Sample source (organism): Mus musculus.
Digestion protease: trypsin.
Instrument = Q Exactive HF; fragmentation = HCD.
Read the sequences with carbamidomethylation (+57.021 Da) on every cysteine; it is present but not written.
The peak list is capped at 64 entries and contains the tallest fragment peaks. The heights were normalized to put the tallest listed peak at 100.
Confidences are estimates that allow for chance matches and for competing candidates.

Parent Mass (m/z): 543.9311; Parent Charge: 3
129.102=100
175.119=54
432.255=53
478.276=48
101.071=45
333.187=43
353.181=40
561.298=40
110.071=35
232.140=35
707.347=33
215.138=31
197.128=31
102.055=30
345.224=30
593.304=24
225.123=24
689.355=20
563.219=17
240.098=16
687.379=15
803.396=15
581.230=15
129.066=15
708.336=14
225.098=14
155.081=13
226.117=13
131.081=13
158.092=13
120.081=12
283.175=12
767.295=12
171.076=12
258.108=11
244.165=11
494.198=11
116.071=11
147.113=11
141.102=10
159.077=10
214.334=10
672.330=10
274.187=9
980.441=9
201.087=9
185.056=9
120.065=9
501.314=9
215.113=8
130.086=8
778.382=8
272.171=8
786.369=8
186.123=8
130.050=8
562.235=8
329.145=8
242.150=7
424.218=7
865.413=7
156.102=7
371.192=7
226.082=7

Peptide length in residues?
Residues: 14.

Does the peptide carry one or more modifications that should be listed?
The answer is no.

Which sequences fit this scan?
ELQAEQQNQEVTGR 0.99

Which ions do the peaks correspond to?
101.071 = imm(Q); 102.055 = a1+; 158.092 = y1-NH3+; 175.119 = y1+; 215.113 = y2-NH3+; 215.138 = a2+; 225.123 = b2-H2O+; 232.140 = y2+; 329.145 = internal QAE; 333.187 = y3+; 353.181 = b3-H2O+; 371.192 = b3+; 424.218 = b4-H2O+; 432.255 = y4+; 561.298 = y5+; 672.330 = y6-NH3+; 689.355 = y6+; 786.369 = y7-NH3+; 803.396 = y7+